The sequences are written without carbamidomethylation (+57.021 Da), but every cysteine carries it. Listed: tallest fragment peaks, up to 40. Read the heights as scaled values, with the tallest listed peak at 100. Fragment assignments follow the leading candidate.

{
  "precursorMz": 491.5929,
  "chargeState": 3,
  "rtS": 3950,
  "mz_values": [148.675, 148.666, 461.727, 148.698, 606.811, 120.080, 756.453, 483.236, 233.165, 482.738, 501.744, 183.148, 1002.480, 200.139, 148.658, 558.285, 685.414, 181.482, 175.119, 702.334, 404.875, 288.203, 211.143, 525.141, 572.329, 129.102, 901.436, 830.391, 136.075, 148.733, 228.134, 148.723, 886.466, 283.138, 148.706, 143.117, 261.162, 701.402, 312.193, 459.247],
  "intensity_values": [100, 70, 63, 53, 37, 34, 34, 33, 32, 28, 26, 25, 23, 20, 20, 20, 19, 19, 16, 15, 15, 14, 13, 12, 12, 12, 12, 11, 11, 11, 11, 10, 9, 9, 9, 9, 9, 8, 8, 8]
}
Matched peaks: y(1) +R (175.119), y(4)++ +ENF (283.138), y(5) +H (702.334), y(6) +Q (830.391), y(7) +A (901.436), y(8) +T (1002.480), y(8)++ (501.744), y(9)++ +L (558.285), y(10)++ +P (606.811), y(10)+++ (404.875), b(2) +LF (261.162), a(2) (233.165), internal-PLT (312.193), imm. F (120.080)
What it could be:
#1 LFPLTAQHENFR (0.99)
Elemental formula: C68H101N19O18 | Bonds covered: 8 of 11 | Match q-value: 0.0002 | Residues the ladder does not order: L1-F2, E9-F11

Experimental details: Origin (species): Homo sapiens. The sample: strain: HEK293T; material: cells; genotype: overexpression of FLAG-tagged LARS; extract: anti-FLAG affinity purification, in-gel digest of LARS band. The digestion used trypsin. The instrument in this experiment was Orbitrap Eclipse.